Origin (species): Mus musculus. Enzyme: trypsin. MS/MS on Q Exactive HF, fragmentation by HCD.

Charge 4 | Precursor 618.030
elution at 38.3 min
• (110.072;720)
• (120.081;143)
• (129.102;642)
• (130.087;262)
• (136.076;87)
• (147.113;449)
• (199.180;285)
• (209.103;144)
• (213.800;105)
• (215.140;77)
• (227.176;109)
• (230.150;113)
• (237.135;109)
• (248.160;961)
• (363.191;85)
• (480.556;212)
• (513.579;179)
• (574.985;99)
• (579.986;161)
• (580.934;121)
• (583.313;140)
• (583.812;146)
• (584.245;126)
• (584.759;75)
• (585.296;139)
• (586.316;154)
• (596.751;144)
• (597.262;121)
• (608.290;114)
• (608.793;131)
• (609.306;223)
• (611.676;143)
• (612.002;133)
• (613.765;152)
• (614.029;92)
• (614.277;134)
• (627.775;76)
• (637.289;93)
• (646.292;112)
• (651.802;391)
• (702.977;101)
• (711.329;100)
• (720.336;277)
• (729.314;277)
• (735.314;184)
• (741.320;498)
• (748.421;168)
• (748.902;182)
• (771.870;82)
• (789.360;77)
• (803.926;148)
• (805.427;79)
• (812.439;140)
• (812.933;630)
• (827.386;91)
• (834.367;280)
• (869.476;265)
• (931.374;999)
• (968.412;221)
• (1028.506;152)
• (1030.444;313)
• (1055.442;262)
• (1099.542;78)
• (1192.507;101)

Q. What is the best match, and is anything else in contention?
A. LNRDDDSDVHSPRYSFSDDTK, 99%

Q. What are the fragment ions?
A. 110.072 -> immonium H, 120.081 -> immonium F, 129.102 -> y1-H2O, 130.087 -> y1-NH3, 136.076 -> immonium Y, 147.113 -> y1, 230.150 -> y2-H2O, 237.135 -> int(VH), 248.160 -> y2, 363.191 -> y3, 480.556 -> y12^3, 513.579 -> y13^3, 580.934 -> y15^3, 597.262 -> b5-NH3, 608.290 -> y10^2, 608.793 -> y10^2 iso1, 613.765 -> precursor-NH3^4, 627.775 -> b11^2, 651.802 -> y11^2, 702.977 -> b18^3, 711.329 -> y12-H2O^2, 720.336 -> y12^2, 729.314 -> b6, 741.320 -> b19^3, 827.386 -> y14^2, 931.374 -> b8, 1030.444 -> b9